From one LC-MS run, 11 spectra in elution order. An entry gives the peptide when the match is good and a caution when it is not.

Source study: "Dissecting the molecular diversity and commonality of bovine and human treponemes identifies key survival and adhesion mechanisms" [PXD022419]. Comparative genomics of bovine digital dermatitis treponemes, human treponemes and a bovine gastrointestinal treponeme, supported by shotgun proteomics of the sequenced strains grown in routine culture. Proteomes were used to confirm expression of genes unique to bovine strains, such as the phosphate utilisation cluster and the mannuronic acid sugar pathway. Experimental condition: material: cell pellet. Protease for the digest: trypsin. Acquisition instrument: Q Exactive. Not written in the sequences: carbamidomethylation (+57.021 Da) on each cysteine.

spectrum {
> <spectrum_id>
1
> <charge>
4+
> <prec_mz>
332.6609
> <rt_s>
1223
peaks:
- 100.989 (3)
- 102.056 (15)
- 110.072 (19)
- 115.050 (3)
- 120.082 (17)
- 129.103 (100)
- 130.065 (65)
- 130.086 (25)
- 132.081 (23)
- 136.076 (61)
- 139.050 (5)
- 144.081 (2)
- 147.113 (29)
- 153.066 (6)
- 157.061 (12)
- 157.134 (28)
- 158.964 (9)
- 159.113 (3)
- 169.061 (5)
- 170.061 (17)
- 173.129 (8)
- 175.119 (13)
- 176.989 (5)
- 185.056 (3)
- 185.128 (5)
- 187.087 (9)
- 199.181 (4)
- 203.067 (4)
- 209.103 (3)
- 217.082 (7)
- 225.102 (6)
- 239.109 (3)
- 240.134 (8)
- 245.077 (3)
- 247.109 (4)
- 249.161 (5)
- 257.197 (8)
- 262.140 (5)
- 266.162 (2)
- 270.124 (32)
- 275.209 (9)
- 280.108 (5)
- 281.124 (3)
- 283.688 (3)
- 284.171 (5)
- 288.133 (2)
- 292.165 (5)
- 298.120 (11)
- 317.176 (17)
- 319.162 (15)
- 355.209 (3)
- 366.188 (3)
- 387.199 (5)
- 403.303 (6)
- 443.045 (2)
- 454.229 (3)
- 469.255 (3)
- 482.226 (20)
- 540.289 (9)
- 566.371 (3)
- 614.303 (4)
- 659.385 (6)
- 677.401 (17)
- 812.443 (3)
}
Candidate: EWSDDEYKKK (confidence 90%)
Elemental formula: C59H86N14O21
Theoretical neutral mass: 1326.6092 Da
Observed mass: 1326.614 Da
Labelled peaks: [(147.113, "y1"), (275.209, "y2"), (403.303, "y3"), (566.371, "y4"), (283.688, "y4++"), (129.103, "y1-H2O"), (130.086, "y1-NH3"), (257.197, "y2-H2O"), (677.401, "y5-H2O"), (454.229, "y7-H2O++"), (298.120, "b2-H2O"), (102.056, "a1"), (288.133, "a2"), (136.076, "imm(Y)")]

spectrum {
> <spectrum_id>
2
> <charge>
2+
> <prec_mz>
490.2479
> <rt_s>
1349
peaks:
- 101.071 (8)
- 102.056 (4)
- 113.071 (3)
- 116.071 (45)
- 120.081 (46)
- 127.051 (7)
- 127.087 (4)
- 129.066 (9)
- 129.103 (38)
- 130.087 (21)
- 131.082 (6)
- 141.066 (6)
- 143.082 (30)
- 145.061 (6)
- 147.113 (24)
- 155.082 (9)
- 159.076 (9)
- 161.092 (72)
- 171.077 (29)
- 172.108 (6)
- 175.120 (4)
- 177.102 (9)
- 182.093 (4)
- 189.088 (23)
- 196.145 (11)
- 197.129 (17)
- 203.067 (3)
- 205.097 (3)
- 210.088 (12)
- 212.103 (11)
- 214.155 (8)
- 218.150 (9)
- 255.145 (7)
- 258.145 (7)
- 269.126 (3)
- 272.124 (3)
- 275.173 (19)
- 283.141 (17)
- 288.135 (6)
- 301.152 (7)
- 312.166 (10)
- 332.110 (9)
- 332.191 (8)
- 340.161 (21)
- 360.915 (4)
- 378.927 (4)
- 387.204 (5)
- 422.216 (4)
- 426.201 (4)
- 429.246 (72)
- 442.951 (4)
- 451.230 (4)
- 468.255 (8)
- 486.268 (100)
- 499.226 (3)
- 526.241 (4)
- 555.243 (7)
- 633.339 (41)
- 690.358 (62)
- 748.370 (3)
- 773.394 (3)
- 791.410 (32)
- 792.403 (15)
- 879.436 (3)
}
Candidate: TSTGFGPGGAK (confidence 99%)
Elemental formula: C42H66N12O15
Theoretical neutral mass: 978.4771 Da
Observed mass: 978.481 Da
Labelled peaks: [(147.113, "y1"), (218.150, "y2"), (275.173, "y3"), (332.191, "y4"), (429.246, "y5"), (486.268, "y6"), (633.339, "y7"), (690.358, "y8"), (791.410, "y9"), (189.088, "b2"), (129.103, "y1-H2O"), (130.087, "y1-NH3"), (258.145, "y3-NH3"), (773.394, "y9-H2O"), (387.204, "y9-H2O++"), (171.077, "b2-H2O"), (272.124, "b3-H2O"), (161.092, "a2"), (101.071, "int. GA-CO"), (127.087, "int. GP-CO"), (129.066, "int. GA"), (131.082, "int. TG-CO"), (141.066, "int. TG-H2O"), (155.082, "int. GP"), (159.076, "int. TG"), (177.102, "int. GF-CO"), (205.097, "int. GF"), (212.103, "int. GPG"), (269.126, "int. GPGG"), (283.141, "int. PGGA"), (120.081, "imm(F)")]

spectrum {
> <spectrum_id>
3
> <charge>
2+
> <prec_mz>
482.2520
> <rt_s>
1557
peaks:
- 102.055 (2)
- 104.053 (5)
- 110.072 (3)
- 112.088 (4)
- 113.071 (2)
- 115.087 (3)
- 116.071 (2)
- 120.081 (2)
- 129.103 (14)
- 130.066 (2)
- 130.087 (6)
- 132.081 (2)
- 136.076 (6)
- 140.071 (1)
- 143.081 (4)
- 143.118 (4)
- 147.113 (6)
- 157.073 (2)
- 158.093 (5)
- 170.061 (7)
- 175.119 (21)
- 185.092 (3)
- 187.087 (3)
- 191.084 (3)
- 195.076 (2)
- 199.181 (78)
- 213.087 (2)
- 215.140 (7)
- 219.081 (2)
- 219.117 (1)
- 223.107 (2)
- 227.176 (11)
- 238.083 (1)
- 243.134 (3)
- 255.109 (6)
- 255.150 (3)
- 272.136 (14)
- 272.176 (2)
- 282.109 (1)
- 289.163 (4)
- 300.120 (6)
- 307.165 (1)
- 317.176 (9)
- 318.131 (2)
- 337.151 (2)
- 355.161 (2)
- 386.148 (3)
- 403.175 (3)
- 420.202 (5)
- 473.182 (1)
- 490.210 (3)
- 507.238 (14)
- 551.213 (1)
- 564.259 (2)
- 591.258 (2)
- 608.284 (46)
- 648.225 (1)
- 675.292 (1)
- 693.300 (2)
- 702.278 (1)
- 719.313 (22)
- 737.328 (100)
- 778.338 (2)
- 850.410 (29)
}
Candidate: IIETSMNR (confidence 99%)
Elemental formula: C39H70N12O14S
Theoretical neutral mass: 962.4855 Da
Observed mass: 962.489 Da
Labelled peaks: [(175.119, "y1"), (289.163, "y2"), (420.202, "y3"), (507.238, "y4"), (608.284, "y5"), (737.328, "y6"), (850.410, "y7"), (227.176, "b2"), (158.093, "y1-NH3"), (272.136, "y2-NH3"), (403.175, "y3-NH3"), (490.210, "y4-NH3"), (591.258, "y5-NH3"), (719.313, "y6-H2O"), (199.181, "a2"), (191.084, "int. SM-CO"), (215.140, "int. IE-CO"), (219.081, "int. SM"), (243.134, "int. IE"), (300.120, "int. ETS-H2O"), (318.131, "int. ETS"), (102.055, "imm(E)"), (104.053, "imm(M)"), (112.088, "imm(R-NH3)")]

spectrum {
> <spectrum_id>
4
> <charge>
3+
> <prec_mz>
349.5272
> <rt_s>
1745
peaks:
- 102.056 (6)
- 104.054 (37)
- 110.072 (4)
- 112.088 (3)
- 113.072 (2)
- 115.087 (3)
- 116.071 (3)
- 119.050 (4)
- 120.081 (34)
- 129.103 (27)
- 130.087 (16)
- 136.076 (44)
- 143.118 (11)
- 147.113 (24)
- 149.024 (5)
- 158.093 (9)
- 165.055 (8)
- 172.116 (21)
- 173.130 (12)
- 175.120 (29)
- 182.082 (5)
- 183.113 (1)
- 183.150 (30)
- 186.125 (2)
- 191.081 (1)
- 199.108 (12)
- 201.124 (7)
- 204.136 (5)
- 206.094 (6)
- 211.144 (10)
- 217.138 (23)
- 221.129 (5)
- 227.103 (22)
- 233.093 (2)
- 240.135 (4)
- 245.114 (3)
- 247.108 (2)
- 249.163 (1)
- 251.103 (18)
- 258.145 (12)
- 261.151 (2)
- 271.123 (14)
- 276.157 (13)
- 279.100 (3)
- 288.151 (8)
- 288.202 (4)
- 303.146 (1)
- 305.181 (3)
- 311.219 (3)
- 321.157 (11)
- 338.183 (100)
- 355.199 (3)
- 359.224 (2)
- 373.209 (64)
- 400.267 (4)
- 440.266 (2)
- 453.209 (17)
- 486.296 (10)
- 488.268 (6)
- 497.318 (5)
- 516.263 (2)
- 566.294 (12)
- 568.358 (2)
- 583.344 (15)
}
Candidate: DYSLAPPRK (confidence 95%)
Elemental formula: C47H75N13O14
Theoretical neutral mass: 1045.5556 Da
Observed mass: 1045.560 Da
Labelled peaks: [(147.113, "y1"), (400.267, "y3"), (497.318, "y4"), (249.163, "y4++"), (568.358, "y5"), (279.100, "b2"), (129.103, "y1-H2O"), (130.087, "y1-NH3"), (251.103, "a2"), (112.088, "imm(R-NH3)"), (136.076, "imm(Y)")]

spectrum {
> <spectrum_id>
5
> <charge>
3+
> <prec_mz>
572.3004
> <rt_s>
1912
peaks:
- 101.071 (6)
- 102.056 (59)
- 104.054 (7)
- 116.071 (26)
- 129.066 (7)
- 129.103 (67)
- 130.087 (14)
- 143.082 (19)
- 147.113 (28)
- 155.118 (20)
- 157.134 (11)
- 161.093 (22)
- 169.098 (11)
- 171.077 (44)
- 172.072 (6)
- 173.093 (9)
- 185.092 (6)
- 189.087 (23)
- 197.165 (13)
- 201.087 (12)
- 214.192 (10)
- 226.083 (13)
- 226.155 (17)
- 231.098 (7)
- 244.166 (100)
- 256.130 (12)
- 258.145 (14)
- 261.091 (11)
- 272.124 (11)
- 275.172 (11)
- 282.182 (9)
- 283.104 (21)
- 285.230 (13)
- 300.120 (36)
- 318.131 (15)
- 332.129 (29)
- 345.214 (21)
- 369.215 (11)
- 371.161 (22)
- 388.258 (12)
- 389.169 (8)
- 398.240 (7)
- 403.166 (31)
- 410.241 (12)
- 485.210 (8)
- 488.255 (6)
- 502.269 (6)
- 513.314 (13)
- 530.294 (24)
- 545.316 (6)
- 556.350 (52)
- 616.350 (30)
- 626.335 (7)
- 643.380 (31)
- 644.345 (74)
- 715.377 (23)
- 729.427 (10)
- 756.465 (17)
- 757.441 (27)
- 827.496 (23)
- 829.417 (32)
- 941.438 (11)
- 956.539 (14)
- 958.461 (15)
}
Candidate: KIMEAAIENGQNATPK (confidence 99%)
Elemental formula: C72H123N21O25S
Theoretical neutral mass: 1713.8720 Da
Observed mass: 1713.879 Da
Labelled peaks: [(147.113, "y1"), (244.166, "y2"), (345.214, "y3"), (530.294, "y5"), (715.377, "y7"), (829.417, "y8"), (958.461, "y9"), (502.269, "b4"), (644.345, "b6"), (129.103, "y1-H2O"), (130.087, "y1-NH3"), (226.155, "y2-H2O"), (398.240, "y4-H2O"), (941.438, "y9-NH3"), (626.335, "b6-H2O"), (214.192, "a2"), (616.350, "a6"), (272.124, "int. EAA"), (332.129, "int. MEA"), (403.166, "int. MEAA"), (101.071, "imm(Q)"), (102.056, "imm(E)"), (104.054, "imm(M)")]
Further peaks fit a co-eluting peptide: STEALSPALQK, 2+, precursor 572.82. Ions: b2 189.087, y2 275.172, b3 318.131, y3 388.258, b4 389.169, y5 556.350, y6 643.380, y7 756.465, y8 827.496, y9 956.539

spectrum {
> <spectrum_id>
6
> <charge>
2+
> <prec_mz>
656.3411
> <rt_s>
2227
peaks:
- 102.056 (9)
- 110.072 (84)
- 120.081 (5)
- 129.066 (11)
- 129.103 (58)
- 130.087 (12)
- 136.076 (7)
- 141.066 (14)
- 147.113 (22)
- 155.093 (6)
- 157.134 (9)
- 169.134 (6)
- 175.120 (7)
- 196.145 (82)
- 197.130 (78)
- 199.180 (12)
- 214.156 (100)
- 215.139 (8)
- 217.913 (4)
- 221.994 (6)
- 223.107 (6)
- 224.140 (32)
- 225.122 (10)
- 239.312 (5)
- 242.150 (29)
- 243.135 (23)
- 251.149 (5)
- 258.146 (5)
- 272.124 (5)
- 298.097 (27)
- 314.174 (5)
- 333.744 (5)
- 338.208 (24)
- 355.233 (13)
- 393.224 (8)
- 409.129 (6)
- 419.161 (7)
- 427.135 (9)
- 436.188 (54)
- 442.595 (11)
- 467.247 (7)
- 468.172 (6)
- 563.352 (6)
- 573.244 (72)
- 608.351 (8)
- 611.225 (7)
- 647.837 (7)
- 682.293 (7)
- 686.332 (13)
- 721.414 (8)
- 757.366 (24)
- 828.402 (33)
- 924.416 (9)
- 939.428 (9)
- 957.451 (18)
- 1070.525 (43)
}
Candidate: QLLEAALHCEK (confidence 99%)
Elemental formula: C56H94N16O18S
Theoretical neutral mass: 1310.6653 Da
Observed mass: 1310.668 Da
Labelled peaks: [(147.113, "y1"), (436.188, "y3"), (573.244, "y4"), (686.332, "y5"), (757.366, "y6"), (828.402, "y7"), (957.451, "y8"), (1070.525, "y9"), (242.150, "b2"), (355.233, "b3"), (129.103, "y1-H2O"), (130.087, "y1-NH3"), (258.146, "y2-H2O"), (419.161, "y3-NH3"), (939.428, "y8-H2O"), (224.140, "b2-H2O"), (225.122, "b2-NH3"), (338.208, "b3-NH3"), (467.247, "b4-NH3"), (608.351, "b6-H2O"), (721.414, "b7-H2O"), (214.156, "a2"), (647.837, "parent-NH3++"), (215.139, "int. LE-CO"), (243.135, "int. LE"), (251.149, "int. LH"), (272.124, "int. EAA"), (298.097, "int. HC"), (393.224, "int. AALH"), (102.056, "imm(E)"), (110.072, "imm(H)")]

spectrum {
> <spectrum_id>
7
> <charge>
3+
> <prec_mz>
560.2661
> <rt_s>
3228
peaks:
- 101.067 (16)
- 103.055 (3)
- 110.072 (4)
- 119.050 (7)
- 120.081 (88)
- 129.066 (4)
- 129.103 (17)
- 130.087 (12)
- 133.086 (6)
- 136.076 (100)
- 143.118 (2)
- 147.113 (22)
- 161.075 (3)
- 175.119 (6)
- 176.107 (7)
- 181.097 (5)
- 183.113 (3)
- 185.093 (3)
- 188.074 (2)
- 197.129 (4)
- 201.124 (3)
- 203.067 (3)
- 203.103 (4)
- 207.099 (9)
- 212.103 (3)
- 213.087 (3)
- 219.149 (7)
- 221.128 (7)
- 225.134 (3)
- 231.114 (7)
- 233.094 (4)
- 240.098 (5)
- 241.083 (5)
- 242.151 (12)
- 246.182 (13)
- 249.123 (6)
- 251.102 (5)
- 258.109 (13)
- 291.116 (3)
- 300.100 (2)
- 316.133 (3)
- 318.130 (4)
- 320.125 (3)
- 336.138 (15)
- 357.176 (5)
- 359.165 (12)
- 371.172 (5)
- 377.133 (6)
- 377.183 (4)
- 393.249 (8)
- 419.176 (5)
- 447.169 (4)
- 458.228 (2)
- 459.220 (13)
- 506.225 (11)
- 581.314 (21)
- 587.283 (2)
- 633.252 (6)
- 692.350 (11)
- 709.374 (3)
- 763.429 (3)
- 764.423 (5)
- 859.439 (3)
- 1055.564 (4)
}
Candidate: FTQEVSDYQGMFVK (confidence 99%)
Elemental formula: C76H111N17O24S
Theoretical neutral mass: 1677.7709 Da
Observed mass: 1677.776 Da
Labelled peaks: [(147.113, "y1"), (246.182, "y2"), (393.249, "y3"), (197.129, "y3++"), (581.314, "y5"), (709.374, "y6"), (587.283, "y10++"), (249.123, "b2"), (377.183, "b3"), (506.225, "b4"), (129.103, "y1-H2O"), (130.087, "y1-NH3"), (692.350, "y6-NH3"), (231.114, "b2-H2O"), (221.128, "a2"), (203.067, "int. SD"), (240.098, "int. QE-H2O"), (258.109, "int. QE"), (336.138, "int. GMF"), (357.176, "int. QEV"), (458.228, "int. TQEV"), (120.081, "imm(F)"), (136.076, "imm(Y)")]

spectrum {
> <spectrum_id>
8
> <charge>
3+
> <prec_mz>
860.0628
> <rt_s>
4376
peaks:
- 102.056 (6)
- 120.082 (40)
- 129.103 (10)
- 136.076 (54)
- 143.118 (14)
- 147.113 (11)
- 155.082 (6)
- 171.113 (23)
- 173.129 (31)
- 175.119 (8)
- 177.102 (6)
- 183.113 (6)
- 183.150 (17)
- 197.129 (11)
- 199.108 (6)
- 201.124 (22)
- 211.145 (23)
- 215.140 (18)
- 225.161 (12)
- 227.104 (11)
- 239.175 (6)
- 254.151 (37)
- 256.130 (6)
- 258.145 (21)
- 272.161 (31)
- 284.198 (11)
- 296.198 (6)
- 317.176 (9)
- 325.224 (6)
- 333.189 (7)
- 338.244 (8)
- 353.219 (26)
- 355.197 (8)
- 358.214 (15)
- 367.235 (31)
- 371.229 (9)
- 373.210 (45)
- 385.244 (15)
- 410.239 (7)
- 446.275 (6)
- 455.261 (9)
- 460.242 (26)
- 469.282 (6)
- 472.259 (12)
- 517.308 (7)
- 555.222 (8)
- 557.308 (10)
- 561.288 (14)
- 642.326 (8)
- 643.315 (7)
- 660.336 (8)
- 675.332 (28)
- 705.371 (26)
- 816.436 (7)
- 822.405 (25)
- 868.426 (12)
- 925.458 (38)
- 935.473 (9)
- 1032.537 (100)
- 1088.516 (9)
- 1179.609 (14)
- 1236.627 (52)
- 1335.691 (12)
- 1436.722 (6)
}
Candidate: GPTWASSLFEDNANYGYGMALGTR (confidence 90%)
Elemental formula: C114H164N30O37S
Theoretical neutral mass: 2577.1594 Da
Observed mass: 2577.167 Da
Labelled peaks: [(175.119, "y1"), (333.189, "y3"), (446.275, "y4"), (517.308, "y5"), (705.371, "y7"), (868.426, "y8"), (925.458, "y9"), (1088.516, "y10"), (155.082, "b2"), (256.130, "b3"), (254.151, "int. LGT-H2O"), (272.161, "int. LGT"), (102.056, "imm(E)"), (120.082, "imm(F)"), (136.076, "imm(Y)")]
Further peaks fit a co-eluting peptide: LGITVGFPLFNTSPEK, 2+, precursor 860.47. Ions: y1 147.113, b2 171.113, b3 284.198, y3 373.210, b4 385.244, y4 460.242, y5 561.288, y6 675.332, y7 822.405, y9 1032.537, y10 1179.609, y11 1236.627, y12 1335.691

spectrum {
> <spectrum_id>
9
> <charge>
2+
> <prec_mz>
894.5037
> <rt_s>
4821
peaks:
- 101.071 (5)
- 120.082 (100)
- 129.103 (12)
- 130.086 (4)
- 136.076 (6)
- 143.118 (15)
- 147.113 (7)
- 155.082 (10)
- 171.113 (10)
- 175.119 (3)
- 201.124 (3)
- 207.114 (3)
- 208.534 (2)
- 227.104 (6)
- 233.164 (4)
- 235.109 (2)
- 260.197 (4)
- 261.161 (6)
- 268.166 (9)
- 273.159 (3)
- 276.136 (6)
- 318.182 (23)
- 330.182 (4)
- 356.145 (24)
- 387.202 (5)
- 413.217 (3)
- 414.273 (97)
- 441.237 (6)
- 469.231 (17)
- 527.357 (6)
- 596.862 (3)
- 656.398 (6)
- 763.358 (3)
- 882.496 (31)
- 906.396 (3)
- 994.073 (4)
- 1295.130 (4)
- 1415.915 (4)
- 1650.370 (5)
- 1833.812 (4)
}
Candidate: GIFLSFQIPEEIPGLK (confidence 99%)
Elemental formula: C86H134N18O23
Theoretical neutral mass: 1786.9869 Da
Observed mass: 1786.993 Da
Labelled peaks: [(147.113, "y1"), (260.197, "y2"), (414.273, "y4"), (527.357, "y5"), (656.398, "y6"), (882.496, "y8"), (171.113, "b2"), (318.182, "b3"), (129.103, "y1-H2O"), (130.086, "y1-NH3"), (143.118, "a2"), (155.082, "int. PG"), (201.124, "int. LS"), (207.114, "int. SF-CO"), (227.104, "int. PE"), (233.164, "int. IF-CO"), (235.109, "int. SF"), (261.161, "int. IF"), (268.166, "int. IPG"), (276.136, "int. FQ"), (356.145, "int. PEE"), (469.231, "int. IPEE"), (101.071, "imm(Q)"), (120.082, "imm(F)")]

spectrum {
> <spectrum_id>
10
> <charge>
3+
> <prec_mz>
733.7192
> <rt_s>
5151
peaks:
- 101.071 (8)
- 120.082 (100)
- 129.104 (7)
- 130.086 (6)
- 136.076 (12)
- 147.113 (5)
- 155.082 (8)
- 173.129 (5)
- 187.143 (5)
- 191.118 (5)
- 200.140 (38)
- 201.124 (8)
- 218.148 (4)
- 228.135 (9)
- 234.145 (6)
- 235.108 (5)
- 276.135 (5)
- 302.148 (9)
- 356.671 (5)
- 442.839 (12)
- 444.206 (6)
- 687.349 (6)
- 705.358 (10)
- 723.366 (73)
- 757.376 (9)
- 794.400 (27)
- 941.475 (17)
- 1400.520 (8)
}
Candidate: NLTDIEAFQLIFAPGFSTSK (confidence 90%)
Elemental formula: C102H155N23O31
Theoretical neutral mass: 2198.1259 Da
Observed mass: 2198.136 Da
Labelled peaks: [(147.113, "y1"), (234.145, "y2"), (723.366, "y7"), (794.400, "y8"), (941.475, "y9"), (228.135, "b2"), (444.206, "b4"), (757.376, "b7"), (129.104, "y1-H2O"), (130.086, "y1-NH3"), (705.358, "y7-H2O"), (200.140, "a2"), (155.082, "int. PG"), (235.108, "int. FS"), (276.135, "int. FQ"), (302.148, "int. PGF"), (101.071, "imm(Q)"), (120.082, "imm(F)")]

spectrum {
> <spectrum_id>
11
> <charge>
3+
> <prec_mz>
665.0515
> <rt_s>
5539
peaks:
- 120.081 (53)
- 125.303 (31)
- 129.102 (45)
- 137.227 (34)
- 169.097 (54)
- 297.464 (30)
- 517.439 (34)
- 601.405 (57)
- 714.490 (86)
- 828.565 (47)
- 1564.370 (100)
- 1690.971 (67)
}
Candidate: KNPEDDSLPAVIISILLR (confidence 60%)
Observed mass: 1992.133 Da
Labelled peaks: [(601.405, "y5"), (714.490, "y6")]